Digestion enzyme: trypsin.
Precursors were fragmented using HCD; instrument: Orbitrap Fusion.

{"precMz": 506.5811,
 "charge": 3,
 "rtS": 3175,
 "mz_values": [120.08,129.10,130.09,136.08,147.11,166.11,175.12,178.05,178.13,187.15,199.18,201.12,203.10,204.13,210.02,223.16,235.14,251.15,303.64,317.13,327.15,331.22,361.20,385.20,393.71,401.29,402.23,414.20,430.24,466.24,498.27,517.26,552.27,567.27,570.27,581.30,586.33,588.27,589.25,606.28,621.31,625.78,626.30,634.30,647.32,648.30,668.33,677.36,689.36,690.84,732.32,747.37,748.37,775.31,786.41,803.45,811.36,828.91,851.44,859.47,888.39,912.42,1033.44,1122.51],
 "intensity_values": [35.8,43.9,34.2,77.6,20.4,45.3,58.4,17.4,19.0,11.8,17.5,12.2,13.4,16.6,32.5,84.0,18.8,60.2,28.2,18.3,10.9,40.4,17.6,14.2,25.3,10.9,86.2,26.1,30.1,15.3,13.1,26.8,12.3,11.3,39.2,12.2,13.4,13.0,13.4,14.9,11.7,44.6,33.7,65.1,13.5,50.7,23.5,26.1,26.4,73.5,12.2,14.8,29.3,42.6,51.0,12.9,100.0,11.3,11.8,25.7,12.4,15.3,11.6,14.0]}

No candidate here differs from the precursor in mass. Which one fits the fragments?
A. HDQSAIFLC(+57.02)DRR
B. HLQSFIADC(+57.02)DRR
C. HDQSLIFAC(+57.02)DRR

B

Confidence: 99%
Peak assignments:
immonium F 120.08
y2++ 166.11
y1+ 175.12
a2+ 223.16
b2+ 251.15
y4++ 303.64
y2+ 331.22
b3-H2O+ 361.20
b4+ 466.24
y9++ 570.27
y4-H2O+ 588.27
y4-NH3+ 589.25
y4+ 606.28
y10-NH3++ 625.78
y10++ 634.30
y11++ 690.84
y6-NH3+ 775.31
y7-NH3+ 888.39
y9-NH3+ 1122.51